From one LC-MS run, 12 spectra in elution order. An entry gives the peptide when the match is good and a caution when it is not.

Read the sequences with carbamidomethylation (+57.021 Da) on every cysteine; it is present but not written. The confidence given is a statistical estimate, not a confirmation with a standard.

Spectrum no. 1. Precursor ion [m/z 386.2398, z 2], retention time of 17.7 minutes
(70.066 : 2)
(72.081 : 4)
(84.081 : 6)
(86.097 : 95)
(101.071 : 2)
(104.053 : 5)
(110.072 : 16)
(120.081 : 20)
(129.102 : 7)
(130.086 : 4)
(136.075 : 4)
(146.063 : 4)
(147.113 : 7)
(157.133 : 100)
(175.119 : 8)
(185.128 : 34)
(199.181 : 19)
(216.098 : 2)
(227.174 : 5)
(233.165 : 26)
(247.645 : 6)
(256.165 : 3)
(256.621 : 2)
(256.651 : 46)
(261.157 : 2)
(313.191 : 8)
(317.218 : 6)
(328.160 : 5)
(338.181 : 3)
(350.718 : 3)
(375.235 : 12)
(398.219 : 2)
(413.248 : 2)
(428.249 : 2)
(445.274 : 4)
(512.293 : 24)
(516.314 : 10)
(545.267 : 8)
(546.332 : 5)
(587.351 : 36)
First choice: ALAAQGLK - secure, 99%
Molecular formula: C34H62N10O10 | Calculated monoisotopic mass: 770.4650 Da | Intensity explained: 58% | Neutral mass: 770.465 Da | Residues the ladder does not order: G6-L7
Annotation:
84.081	immonium K-NH3
86.097	immonium L/I
101.071	immonium Q
129.102	y1-H2O
130.086	y1-NH3
147.113	y1
157.133	a2
185.128	b2
256.165	b3
317.218	y3
328.160	internal-AAQG
350.718	y7 2+
428.249	y4-NH3
445.274	y4
516.314	y5
587.351	y6

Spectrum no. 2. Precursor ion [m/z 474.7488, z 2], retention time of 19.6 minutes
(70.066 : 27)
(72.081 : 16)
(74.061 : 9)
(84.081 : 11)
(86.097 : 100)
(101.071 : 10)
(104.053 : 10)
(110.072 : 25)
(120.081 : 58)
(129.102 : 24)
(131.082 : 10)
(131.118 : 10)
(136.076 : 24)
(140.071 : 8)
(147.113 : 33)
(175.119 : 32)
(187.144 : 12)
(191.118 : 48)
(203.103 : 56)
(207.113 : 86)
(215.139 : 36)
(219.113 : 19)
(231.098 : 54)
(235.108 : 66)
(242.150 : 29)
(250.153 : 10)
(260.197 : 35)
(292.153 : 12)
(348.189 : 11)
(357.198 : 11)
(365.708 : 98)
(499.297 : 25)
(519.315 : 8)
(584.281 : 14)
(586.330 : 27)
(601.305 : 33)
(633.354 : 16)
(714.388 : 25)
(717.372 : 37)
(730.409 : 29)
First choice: SFIQPSNR - probable, 90%
Molecular formula: C41H65N13O13 | Calculated monoisotopic mass: 947.4825 Da | Intensity explained: 39% | Neutral mass: 947.483 Da | Residues the ladder does not order: S1-F2, Q4-N7
Annotation:
70.066	immonium P
86.097	immonium L/I
101.071	immonium Q
120.081	immonium F
175.119	y1
207.113	a2
235.108	b2
292.153	y5-H2O 2+
348.189	b3
584.281	y5-NH3
601.305	y5
714.388	y6

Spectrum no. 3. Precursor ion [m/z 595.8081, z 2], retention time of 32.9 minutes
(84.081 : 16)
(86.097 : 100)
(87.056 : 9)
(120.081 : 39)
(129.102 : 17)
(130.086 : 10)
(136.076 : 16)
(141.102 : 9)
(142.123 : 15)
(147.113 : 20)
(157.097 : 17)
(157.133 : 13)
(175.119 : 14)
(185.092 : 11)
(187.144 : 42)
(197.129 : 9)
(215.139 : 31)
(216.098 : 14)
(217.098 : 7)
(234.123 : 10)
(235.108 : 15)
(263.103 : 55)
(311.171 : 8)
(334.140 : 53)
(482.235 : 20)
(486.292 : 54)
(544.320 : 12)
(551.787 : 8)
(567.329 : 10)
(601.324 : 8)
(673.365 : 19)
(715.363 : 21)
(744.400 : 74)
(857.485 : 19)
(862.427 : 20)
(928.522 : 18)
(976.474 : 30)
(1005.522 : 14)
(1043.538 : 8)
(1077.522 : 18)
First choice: ITNFNDPLEK - secure, 99%
Molecular formula: C53H83N13O18 | Calculated monoisotopic mass: 1189.5979 Da | Intensity explained: 52% | Neutral mass: 1189.602 Da | Residues the ladder does not order: P7-E9
Annotation:
84.081	immonium K-NH3
86.097	immonium L/I
87.056	immonium N
120.081	immonium F
129.102	y1-H2O
130.086	y1-NH3
147.113	y1
187.144	a2
197.129	b2-H2O
215.139	b2
216.098	internal-TN
311.171	b3-H2O
486.292	y4
601.324	y5
715.363	y6
862.427	y7
976.474	y8
1077.522	y9

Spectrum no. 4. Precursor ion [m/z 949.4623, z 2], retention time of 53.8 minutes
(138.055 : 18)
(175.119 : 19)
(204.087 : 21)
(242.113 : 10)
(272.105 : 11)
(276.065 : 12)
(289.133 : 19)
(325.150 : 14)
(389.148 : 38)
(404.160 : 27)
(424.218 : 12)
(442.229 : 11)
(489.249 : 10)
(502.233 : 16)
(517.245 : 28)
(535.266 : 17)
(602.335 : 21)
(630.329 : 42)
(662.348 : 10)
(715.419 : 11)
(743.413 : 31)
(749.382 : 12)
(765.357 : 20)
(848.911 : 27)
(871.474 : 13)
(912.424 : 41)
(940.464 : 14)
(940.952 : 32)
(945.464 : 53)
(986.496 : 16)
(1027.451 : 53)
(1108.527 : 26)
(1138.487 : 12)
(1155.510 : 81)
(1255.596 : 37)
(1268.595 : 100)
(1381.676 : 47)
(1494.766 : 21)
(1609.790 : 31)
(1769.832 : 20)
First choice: KCDLLLQDFTECSLR - secure, 99%
Molecular formula: C80H132N22O27S2 | Calculated monoisotopic mass: 1896.9074 Da | Intensity explained: 76% | Neutral mass: 1896.910 Da | Residues the ladder does not order: T10-E11, C12-L14
Annotation:
175.119	y1
272.105	b2-NH3
276.065	internal-CD
289.133	b2
389.148	internal-CDL
404.160	b3
489.249	a4
502.233	internal-CDLL
517.245	b4
535.266	y4
602.335	a5
630.329	b5
715.419	a6
743.413	b6
765.357	y6
871.474	b7
912.424	y7
940.464	precursor-H2O 2+
940.952	precursor-NH3 2+
986.496	b8
1027.451	y8
1138.487	y9-NH3
1155.510	y9
1268.595	y10
1381.676	y11
1494.766	y12
1609.790	y13
1769.832	y14

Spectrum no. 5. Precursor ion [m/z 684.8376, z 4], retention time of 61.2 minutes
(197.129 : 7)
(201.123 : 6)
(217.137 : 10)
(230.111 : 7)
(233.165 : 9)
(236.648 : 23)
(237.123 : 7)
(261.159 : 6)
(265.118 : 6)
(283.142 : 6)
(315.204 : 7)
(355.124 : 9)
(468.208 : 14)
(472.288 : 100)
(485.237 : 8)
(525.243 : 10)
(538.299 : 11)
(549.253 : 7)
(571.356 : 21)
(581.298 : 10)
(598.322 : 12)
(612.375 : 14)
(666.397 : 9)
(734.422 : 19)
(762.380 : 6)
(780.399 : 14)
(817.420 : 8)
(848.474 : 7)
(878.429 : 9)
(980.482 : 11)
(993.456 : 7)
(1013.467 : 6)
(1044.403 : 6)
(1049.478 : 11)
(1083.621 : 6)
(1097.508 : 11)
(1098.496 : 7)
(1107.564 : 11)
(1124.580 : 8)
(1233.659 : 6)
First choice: QGGELILGGSDPAHYSGDFTYVPVTR - probable, 90%
Molecular formula: C122H182N32O40 | Calculated monoisotopic mass: 2735.3191 Da | Intensity explained: 54% | Neutral mass: 2735.321 Da | Residues the ladder does not order: Q1-L5, G8-T20, P23-R26
Annotation:
197.129	internal-VP
201.123	internal-VT
236.648	y4 2+
237.123	internal-TY-CO
265.118	internal-TY
355.124	b4-NH3
468.208	b5-NH3
472.288	y4
485.237	b5
571.356	y5
581.298	b6-NH3
598.322	b6
734.422	y6
993.456	b20-NH3 2+
1013.467	y19 2+

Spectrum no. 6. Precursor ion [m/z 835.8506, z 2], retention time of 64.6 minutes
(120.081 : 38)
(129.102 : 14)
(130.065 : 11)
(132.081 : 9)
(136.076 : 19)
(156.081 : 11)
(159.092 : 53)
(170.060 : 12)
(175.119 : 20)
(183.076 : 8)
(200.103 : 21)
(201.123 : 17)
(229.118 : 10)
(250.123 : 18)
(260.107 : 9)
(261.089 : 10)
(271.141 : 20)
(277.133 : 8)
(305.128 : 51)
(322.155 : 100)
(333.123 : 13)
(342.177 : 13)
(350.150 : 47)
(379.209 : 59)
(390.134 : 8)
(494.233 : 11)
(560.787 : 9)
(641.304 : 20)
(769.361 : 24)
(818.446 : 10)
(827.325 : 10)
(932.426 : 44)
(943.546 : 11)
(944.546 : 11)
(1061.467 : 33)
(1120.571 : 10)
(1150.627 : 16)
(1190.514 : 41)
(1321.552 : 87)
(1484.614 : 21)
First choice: WYMEEYQFDGFR - secure, 99%
Molecular formula: C79H99N17O22S | Calculated monoisotopic mass: 1669.6871 Da | Intensity explained: 66% | Neutral mass: 1669.687 Da | Residues the ladder does not order: G10-F11
Annotation:
120.081	immonium F
136.076	immonium Y
159.092	immonium W
175.119	y1
261.089	internal-ME
322.155	a2
350.150	b2
379.209	y3
390.134	internal-MEE
494.233	y4
641.304	y5
769.361	y6
932.426	y7
1061.467	y8
1190.514	y9
1321.552	y10
1484.614	y11

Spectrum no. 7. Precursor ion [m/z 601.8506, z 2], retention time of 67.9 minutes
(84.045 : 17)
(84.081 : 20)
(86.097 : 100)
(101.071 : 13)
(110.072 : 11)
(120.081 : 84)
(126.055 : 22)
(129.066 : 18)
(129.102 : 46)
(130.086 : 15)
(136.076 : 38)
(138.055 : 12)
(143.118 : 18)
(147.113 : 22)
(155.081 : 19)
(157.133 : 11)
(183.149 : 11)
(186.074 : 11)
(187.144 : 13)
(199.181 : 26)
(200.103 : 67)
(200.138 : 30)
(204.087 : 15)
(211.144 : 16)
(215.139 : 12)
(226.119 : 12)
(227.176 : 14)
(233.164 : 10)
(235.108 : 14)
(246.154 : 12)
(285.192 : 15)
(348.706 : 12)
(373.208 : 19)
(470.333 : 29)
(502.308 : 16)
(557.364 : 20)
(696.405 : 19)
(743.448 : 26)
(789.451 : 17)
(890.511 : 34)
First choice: GAALFWSPLIK - secure, 99%
Molecular formula: C60H91N13O13 | Calculated monoisotopic mass: 1201.6859 Da | Intensity explained: 62% | Neutral mass: 1201.687 Da | Residues the ladder does not order: G1-A2, P8-I10
Annotation:
84.081	immonium K-NH3
86.097	immonium L/I
101.071	a2
120.081	immonium F
129.066	b2
129.102	y1-H2O
130.086	y1-NH3
147.113	y1
183.149	internal-PL-CO
199.181	internal-LI-CO
200.103	b3
211.144	internal-PL
227.176	internal-LI
470.333	y4
502.308	y8 2+
557.364	y5
743.448	y6
890.511	y7

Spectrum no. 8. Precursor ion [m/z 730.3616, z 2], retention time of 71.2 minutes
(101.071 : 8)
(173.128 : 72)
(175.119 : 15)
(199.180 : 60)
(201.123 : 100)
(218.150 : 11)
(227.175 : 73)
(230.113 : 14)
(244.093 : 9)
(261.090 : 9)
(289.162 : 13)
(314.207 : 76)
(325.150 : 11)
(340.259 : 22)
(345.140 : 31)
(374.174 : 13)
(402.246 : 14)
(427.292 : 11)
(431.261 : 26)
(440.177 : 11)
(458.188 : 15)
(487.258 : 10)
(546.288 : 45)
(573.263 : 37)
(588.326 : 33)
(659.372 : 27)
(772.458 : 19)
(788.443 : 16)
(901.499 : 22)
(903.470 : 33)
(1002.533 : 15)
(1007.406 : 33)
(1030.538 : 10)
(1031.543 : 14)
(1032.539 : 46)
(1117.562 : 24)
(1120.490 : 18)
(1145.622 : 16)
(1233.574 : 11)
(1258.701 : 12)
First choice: (ac)-ATQDVDSIWLNR - secure, 99%
Molecular formula: C63H98N18O22 | Calculated monoisotopic mass: 1458.7103 Da | Intensity explained: 20% | Neutral mass: 1458.709 Da | Residues the ladder does not order: A1-Q3, S7-I8
Annotation:
101.071	immonium Q
175.119	y1
289.162	y2
325.150	b3-H2O
402.246	y3
440.177	b4-H2O
458.188	b4
588.326	y4
788.443	y6
903.470	y7
1002.533	y8
1117.562	y9
Probable co-eluting peptide: ILLLGDFDPEGDR (2+, m/z 730.37): b2 227.175, b3 340.259, y5 573.263, b7 772.458, y9 1007.406, y10 1120.490, y11 1233.574

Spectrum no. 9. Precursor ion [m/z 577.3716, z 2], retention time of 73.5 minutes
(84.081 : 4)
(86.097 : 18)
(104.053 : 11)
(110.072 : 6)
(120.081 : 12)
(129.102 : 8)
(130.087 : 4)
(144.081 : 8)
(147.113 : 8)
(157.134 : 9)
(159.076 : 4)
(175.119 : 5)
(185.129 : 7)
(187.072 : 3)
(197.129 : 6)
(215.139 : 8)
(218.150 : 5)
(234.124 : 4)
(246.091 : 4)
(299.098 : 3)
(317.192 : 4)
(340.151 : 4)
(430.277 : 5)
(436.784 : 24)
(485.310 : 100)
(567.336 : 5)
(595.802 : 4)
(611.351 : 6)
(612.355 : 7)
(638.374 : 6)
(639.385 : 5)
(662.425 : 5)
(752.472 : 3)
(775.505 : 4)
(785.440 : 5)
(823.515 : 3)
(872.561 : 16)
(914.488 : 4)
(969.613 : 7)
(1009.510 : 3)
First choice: LAPPIAIFLAK - favoured, 75% or LAPPLAIFLAK - outside chance, 25%
Neutral mass: 1152.729 Da
Annotation, taking the likeliest candidate:
84.081	immonium K-NH3
86.097	immonium L/I
120.081	immonium F
129.102	y1-H2O
130.087	y1-NH3
147.113	y1
157.134	a2
185.129	b2
218.150	y2
436.784	y8 2+
485.310	y9 2+
639.385	internal-PPIAIF
662.425	y6
775.505	y7
823.515	b8
872.561	y8
969.613	y9

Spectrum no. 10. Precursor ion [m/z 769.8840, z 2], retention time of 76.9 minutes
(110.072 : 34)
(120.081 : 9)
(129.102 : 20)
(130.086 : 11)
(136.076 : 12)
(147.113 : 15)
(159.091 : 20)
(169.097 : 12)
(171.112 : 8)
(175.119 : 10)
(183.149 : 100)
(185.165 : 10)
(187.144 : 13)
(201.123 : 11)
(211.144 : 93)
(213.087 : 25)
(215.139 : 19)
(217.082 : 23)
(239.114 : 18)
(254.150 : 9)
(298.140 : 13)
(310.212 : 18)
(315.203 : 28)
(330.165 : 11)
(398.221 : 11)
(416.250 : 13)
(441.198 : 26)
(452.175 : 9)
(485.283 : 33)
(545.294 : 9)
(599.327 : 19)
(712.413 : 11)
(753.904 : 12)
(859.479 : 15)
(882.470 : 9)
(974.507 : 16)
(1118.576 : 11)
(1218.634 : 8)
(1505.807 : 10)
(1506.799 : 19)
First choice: (pyro)-QQPDLDFLNPNVR - secure, 99%
Molecular formula: C68H103N19O22 | Calculated monoisotopic mass: 1537.7525 Da | Intensity explained: 16% | Neutral mass: 1537.753 Da | Residues the ladder does not order: Q1-D4, P10-V12
Annotation:
120.081	immonium F
175.119	y1
452.175	b4
485.283	y4
599.327	y5
712.413	y6
859.479	y7
974.507	y8

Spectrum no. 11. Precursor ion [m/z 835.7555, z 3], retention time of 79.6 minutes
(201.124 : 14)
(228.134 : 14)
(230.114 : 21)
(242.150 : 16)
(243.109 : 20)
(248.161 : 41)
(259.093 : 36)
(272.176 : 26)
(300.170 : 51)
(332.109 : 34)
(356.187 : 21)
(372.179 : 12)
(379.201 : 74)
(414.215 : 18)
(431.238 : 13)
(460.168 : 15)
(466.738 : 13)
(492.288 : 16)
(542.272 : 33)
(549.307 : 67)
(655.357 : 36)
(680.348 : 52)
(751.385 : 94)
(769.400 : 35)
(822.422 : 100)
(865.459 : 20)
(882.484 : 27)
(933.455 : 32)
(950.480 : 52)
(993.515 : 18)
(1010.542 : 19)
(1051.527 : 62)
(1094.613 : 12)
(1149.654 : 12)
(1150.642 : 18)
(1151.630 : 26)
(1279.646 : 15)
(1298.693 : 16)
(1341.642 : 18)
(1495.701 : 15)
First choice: LWNQLNLQSEDLTQAAMGIMTK - secure, 99%
Molecular formula: C108H177N29O35S2 | Calculated monoisotopic mass: 2504.2403 Da | Intensity explained: 85% | Neutral mass: 2504.245 Da | Residues the ladder does not order: L1-W2, S9-E10, T21-K22
Annotation:
228.134	internal-LN
230.114	internal-TQ
242.150	internal-QL
243.109	internal-NQ
248.161	y2
272.176	a2
300.170	b2
332.109	internal-SED
379.201	y3
414.215	b3
460.168	internal-QSED
466.738	y9-H2O 2+
492.288	y4
542.272	b4
549.307	y5
655.357	b5
680.348	y6
751.385	y7
769.400	b6
822.422	y8
865.459	b7-NH3
882.484	b7
933.455	y9-NH3
950.480	y9
993.515	b8-NH3
1010.542	b8
1051.527	y10
1279.646	y12
1341.642	b11
1495.701	y14

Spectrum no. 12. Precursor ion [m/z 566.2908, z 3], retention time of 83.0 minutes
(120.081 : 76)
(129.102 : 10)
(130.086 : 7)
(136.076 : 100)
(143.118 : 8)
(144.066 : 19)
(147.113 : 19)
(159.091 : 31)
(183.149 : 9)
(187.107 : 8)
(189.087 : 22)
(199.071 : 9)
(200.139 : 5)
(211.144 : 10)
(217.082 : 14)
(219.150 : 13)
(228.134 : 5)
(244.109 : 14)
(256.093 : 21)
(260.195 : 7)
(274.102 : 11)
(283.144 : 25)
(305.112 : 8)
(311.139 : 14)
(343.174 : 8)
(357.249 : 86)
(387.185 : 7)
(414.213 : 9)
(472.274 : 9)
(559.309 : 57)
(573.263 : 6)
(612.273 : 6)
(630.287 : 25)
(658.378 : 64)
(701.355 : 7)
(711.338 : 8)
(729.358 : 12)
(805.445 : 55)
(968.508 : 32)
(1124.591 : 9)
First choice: DTGLWGVYFVSDPLK - secure, 99%
Molecular formula: C81H117N17O23 | Calculated monoisotopic mass: 1695.8508 Da | Intensity explained: 92% | Neutral mass: 1695.851 Da | Residues the ladder does not order: D1-T2
Annotation:
120.081	immonium F
129.102	y1-H2O
130.086	y1-NH3
136.076	immonium Y
147.113	y1
159.091	immonium W
183.149	internal-PL-CO
187.107	internal-VS
189.087	a2
199.071	b2-H2O
211.144	internal-PL
217.082	b2
244.109	internal-WG
256.093	b3-H2O
260.195	y2
274.102	b3
283.144	internal-YF-CO
311.139	internal-YF
343.174	internal-WGV
357.249	y3
387.185	b4
414.213	internal-GLWG
472.274	y4
559.309	y5
573.263	b5
612.273	b6-H2O
630.287	b6
658.378	y6
711.338	b7-H2O
729.358	b7
805.445	y7
968.508	y8
1124.591	y10

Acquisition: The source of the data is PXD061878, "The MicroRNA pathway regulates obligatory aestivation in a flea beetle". The sample was prepared from Psylliodes chrysocephalus. Whole bodies of four females pooled, urea/thiourea extraction, chloroform/methanol precipitation, trypsin digestion in RapiGest, C18 StageTip cleanup; nano-LC reversed phase on Q Exactive HF, data-dependent top-10 HCD, label-free quantification in MaxQuant. Conditions of this sample: material: whole body, adult females (pool of 4). Protease for the digest: trypsin. Dissociation method: HCD.